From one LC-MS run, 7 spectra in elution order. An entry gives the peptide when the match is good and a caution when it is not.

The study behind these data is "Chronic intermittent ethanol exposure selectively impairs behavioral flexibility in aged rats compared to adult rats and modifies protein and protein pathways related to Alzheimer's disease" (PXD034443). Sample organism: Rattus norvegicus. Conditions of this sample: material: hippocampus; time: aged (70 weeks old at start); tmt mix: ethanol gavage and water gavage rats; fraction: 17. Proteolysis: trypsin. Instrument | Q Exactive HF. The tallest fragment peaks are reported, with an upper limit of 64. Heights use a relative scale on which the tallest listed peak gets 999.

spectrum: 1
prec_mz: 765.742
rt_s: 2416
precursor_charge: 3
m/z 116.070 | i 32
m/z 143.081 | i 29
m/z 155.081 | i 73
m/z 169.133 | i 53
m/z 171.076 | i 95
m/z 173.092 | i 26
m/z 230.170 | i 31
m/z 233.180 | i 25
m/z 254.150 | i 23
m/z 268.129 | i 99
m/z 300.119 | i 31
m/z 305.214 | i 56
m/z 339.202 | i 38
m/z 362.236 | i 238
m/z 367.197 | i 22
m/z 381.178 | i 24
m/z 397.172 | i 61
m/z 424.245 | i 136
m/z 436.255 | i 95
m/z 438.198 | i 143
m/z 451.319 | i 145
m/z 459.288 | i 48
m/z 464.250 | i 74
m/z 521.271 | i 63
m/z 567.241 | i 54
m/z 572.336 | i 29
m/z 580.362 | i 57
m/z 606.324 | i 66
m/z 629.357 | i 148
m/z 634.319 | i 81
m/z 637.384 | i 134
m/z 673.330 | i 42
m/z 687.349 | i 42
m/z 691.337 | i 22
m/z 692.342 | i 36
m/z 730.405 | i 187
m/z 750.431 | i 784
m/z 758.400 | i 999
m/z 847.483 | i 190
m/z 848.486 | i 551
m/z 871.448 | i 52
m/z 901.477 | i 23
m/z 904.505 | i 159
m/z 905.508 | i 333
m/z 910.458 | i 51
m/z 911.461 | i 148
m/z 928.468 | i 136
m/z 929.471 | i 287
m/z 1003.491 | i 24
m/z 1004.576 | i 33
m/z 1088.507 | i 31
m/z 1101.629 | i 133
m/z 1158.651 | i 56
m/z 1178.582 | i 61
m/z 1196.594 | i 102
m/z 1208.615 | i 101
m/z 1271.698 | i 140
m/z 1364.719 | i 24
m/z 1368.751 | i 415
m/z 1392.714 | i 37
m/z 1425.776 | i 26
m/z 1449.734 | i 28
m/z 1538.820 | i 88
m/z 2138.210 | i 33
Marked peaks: P(ox)G-CO internal 143.081 | GP internal 155.081 | P(ox)G internal 171.076 | GPV internal 254.150 | PP(ox)G internal 268.129 | P(ox)GE internal 300.119 | intact tag 305.214 | b1 362.236 | P(ox)GPV internal 367.197 | P(ox)GPP(ox) internal 381.178 | PP(ox)GE internal 397.172 | y5(2+) 424.245 | P(ox)GPP(ox)G internal 438.198 | y1 451.319 | b2 459.288 | PP(ox)GPV internal 464.250 | PP(ox)GPVG internal 521.271 | PP(ox)GEP(ox)G internal 567.241 | b3 572.336 | y2 580.362 | b4 629.357 | y3 637.384 | a5 730.405 | y4 750.431 | b5 758.400 | y5 847.483 | b6 871.448 | y6 904.505 | b7-H2O 910.458 | b7 928.468
Best match: (tmtpro)-GPP(ox)GEP(ox)GPP(ox)GPVGPP(ox)GEK(tmtpro) (prob. 0.60); or (tmtpro)-GPP(ox)GEP(ox)GP(ox)PGPVGPP(ox)GEK(tmtpro) (prob. 0.10); or something else (prob. 0.30)

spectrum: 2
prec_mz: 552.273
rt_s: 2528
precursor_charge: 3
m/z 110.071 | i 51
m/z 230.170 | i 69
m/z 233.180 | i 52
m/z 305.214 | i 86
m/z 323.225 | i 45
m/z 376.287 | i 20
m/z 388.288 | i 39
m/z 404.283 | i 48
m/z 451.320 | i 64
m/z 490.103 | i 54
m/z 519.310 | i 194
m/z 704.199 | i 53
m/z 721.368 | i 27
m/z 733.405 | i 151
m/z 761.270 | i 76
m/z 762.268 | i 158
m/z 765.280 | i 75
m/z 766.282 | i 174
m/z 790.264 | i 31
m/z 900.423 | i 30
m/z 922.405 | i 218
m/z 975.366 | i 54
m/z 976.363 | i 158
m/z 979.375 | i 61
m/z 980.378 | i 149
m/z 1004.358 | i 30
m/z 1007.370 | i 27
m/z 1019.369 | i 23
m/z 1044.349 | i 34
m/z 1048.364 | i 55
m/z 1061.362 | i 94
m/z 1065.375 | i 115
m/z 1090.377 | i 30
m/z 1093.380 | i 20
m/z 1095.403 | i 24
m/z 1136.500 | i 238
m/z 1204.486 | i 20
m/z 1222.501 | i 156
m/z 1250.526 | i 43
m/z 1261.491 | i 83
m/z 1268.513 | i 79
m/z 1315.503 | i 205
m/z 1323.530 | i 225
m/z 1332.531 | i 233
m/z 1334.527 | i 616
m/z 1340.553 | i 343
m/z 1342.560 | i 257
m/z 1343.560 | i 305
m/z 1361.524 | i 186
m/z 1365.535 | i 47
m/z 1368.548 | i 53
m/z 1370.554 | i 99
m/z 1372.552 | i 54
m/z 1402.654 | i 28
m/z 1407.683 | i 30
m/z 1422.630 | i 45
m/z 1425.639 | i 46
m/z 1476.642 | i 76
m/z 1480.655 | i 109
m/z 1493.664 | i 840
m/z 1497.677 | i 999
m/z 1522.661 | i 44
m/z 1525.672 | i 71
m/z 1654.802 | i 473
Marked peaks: intact tag 305.214 | a1 376.287 | b1 404.283 | y1 451.320 | b2 519.310 | b4 733.405 | y4 922.405 | y6 1136.500 | b7 1204.486 | prec 1654.802
Best match: (tmtpro)-VDVDC(cam)C(cam)EK(tmtpro) with a sodium ion in place of a proton (+21.982 Da) (unlocalised) (prob. 0.30); or something else (prob. 0.70)

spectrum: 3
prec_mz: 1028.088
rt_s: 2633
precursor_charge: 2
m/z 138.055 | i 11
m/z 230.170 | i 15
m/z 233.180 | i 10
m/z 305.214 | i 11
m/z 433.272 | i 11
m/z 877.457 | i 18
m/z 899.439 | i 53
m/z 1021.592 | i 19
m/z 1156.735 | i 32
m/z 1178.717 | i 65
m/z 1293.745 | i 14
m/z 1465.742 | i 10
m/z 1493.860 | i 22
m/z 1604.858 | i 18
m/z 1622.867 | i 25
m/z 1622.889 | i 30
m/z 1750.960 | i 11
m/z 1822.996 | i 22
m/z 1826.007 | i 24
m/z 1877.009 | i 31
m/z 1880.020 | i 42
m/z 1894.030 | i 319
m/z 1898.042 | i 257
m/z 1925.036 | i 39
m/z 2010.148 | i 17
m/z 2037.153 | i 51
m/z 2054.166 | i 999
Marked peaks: intact tag 305.214 | b1 433.272 | b5 899.439 | y4 1156.735 | y5 1293.745 | y7 1493.860 | b8 1604.858 | y8 1622.889
Best match: (tmtpro)-QETVDC(cam)LK(tmtpro)K(tmtpro) with a sodium ion in place of a proton (+21.982 Da); the site is not settled (prob. 0.40); or something else (prob. 0.60)

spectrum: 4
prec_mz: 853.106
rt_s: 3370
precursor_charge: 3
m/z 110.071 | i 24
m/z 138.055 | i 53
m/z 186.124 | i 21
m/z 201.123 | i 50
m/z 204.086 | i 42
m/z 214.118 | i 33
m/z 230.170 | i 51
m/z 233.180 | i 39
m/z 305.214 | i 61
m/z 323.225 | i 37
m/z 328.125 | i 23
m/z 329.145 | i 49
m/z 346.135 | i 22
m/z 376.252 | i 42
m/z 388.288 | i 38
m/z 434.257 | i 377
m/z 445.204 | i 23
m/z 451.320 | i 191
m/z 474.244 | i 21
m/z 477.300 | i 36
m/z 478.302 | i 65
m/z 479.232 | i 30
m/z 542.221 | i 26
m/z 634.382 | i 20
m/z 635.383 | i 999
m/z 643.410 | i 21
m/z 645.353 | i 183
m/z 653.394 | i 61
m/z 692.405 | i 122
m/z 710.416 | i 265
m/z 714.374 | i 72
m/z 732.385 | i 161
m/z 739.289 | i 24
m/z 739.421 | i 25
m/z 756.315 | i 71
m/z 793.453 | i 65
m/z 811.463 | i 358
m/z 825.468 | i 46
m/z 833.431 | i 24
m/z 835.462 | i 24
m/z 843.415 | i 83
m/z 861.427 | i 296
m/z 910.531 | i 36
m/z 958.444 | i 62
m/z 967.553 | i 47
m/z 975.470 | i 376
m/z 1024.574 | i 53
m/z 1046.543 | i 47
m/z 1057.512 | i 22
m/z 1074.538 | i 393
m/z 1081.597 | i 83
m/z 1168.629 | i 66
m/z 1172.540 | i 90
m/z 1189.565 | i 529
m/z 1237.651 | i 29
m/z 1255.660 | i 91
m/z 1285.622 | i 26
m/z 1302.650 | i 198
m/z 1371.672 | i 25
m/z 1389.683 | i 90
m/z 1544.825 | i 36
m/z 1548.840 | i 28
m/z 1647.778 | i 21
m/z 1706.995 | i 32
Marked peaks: NV-CO internal 186.124 | IS internal 201.123 | NV internal 214.118 | intact tag 305.214 | NVD internal 329.145 | b1 434.257 | y1 451.320 | PNSEN internal 542.221 | y2-H2O 635.383 | b3 645.353 | y2 653.394 | y3-H2O 692.405 | y3 710.416 | b4-H2O 714.374 | b4 732.385 | y4-H2O 793.453 | y4 811.463 | a5 833.431 | b5-H2O 843.415 | b5 861.427 | y5 910.531 | b6-NH3 958.444 | y6 967.553 | b6 975.470 | y7 1024.574 | a7 1046.543 | b7-NH3 1057.512 | b7 1074.538 | y8 1081.597 | y9 1168.629 | b8-NH3 1172.540 | b8 1189.565 | y10-H2O 1237.651 | y10 1255.660 | b9-NH3 1285.622 | b9 1302.650 | b10-H2O 1371.672 | b10 1389.683 | b14 1647.778
Best match: (tmtpro)-EPNSENVDISSGGGVTGW(ox)K(tmtpro) (prob. 0.90)

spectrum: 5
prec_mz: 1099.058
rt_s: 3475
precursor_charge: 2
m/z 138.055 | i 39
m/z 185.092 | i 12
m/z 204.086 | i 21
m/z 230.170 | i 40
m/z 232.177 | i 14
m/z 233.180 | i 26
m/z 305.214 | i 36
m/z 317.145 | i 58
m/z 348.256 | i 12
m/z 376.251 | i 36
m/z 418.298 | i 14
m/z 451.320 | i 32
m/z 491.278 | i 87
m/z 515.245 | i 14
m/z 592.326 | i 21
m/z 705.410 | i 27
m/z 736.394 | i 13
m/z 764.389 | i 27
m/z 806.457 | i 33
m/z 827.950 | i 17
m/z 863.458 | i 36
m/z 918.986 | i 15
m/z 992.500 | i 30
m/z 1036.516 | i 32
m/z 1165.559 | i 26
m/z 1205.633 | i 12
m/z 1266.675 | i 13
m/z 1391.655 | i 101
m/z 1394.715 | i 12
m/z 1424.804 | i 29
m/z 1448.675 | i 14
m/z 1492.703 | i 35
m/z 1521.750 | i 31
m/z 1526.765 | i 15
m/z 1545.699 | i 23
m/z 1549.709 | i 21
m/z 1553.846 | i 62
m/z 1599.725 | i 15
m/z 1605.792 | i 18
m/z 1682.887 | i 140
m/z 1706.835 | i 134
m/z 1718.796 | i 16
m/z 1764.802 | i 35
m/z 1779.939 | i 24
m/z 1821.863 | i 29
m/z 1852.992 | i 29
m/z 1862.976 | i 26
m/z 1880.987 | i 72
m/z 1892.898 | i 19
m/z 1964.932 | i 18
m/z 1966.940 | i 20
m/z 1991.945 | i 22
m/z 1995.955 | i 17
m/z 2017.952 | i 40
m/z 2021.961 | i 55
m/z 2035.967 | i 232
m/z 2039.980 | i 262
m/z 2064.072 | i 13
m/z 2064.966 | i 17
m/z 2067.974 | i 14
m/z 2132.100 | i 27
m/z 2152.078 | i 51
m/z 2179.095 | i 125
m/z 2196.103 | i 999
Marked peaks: intact tag 305.214 | a1 348.256 | b1 376.251 | y1 451.320 | b2 491.278 | b3 592.326 | b4 705.410 | b5 806.457 | b7-H2O 1036.516 | b8-H2O 1165.559 | y8 1391.655 | y9 1492.703 | b11 1599.725 | y10 1605.792 | y11 1706.835 | y12 1821.863
Best match: (tmtpro)-ADTLTPEEC(cam)QQFK(tmtpro) plus a sodium ion in place of a proton (+21.982 Da), site not determined (prob. 0.90)

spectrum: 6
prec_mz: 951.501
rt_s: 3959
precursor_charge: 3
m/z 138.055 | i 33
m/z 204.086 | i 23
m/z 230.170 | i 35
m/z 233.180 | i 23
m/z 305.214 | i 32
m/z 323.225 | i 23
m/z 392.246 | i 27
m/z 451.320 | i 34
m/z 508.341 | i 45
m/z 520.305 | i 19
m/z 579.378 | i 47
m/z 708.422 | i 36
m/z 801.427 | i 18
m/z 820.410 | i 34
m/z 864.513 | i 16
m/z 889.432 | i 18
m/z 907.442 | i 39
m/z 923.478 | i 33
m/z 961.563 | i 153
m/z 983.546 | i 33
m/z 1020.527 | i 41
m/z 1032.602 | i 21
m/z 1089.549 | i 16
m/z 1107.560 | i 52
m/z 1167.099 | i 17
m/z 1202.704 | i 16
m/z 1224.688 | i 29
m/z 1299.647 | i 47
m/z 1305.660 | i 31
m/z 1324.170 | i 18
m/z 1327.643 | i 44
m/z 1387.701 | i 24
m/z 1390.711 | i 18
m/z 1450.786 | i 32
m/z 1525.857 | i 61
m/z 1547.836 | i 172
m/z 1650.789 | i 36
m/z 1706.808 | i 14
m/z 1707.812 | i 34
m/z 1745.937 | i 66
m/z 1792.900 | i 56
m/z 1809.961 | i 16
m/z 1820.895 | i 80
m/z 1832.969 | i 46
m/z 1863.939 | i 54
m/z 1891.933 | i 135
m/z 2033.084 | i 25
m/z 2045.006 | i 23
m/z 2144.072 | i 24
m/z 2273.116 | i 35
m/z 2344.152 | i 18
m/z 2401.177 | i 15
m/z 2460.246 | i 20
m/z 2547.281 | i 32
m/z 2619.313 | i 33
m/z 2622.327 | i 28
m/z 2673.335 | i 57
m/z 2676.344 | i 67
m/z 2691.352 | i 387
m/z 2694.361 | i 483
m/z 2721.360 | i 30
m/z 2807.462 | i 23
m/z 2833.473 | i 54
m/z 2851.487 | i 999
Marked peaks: intact tag 305.214 | b1 392.246 | y1 451.320 | y2 508.341 | b2 520.305 | y3 579.378 | y4 708.422 | b6 820.410 | y6 864.513 | b7-H2O 889.432 | b7 907.442 | y7 961.563 | b8 1020.527 | y8 1032.602 | b9-H2O 1089.549 | b9 1107.560 | y22(2+) 1167.099 | y10 1202.704 | b11 1305.660 | y12 1450.786 | y13 1547.836 | b14 1650.789 | b15 1707.812 | y15 1745.937 | a16 1792.900 | b16 1820.895 | y16 1832.969 | a17 1863.939 | b17 1891.933 | y18 2033.084
Best match: (tmtpro)-SQGGGESISPTPPEGLAPGVEAGK(tmtpro) with a sodium ion in place of a proton (+21.982 Da) (unlocalised) (prob. 0.90)

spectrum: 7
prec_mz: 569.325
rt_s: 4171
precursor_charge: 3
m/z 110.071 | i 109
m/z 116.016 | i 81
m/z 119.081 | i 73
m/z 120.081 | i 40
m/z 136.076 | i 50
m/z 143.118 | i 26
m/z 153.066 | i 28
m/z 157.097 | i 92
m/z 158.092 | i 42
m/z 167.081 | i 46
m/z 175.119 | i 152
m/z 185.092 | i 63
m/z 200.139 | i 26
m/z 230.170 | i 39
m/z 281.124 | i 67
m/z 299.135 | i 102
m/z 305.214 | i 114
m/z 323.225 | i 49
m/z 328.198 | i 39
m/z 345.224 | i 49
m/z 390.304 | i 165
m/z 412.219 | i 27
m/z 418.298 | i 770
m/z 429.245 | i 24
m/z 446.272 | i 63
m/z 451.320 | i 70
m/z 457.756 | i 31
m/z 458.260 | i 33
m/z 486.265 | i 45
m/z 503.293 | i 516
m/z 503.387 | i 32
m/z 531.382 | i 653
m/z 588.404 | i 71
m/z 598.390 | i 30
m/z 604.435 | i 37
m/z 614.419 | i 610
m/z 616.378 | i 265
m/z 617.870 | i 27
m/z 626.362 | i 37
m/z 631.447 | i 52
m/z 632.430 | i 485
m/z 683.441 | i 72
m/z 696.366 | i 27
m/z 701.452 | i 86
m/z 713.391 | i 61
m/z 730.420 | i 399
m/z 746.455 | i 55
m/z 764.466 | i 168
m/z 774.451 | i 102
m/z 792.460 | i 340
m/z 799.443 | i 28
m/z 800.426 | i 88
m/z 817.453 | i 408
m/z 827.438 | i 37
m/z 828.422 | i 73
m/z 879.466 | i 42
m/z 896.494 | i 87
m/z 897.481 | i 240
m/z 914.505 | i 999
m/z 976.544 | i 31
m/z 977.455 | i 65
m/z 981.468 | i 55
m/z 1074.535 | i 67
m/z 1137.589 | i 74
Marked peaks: PS-CO internal 157.097 | y1-NH3 158.092 | PS-H2O internal 167.081 | y1 175.119 | PS internal 185.092 | PSN-H2O internal 281.124 | PSN internal 299.135 | intact tag 305.214 | y3-NH3 328.198 | y3 345.224 | a1 390.304 | PSNL internal 412.219 | b1 418.298 | y4-NH3 429.245 | y4 446.272 | y9(2+) 457.756 | y9(2+) isotope 458.260 | y5-NH3 486.265 | y5 503.293 | a2 503.387 | b2 531.382 | a3 604.435 | b3-H2O 614.419 | y6 616.378 | b3 632.430 | y7-NH3 713.391 | y7 730.420 | a4 764.466 | b4-H2O 774.451 | b4 792.460 | y8-H2O 799.443 | y8-NH3 800.426 | y8 817.453 | y9-H2O 896.494 | y9-NH3 897.481 | y9 914.505 | b6 976.544 | y10 1074.535
Best match: (tmtpro)-ILTC(cam)PSNLGTGLR (prob. 0.99)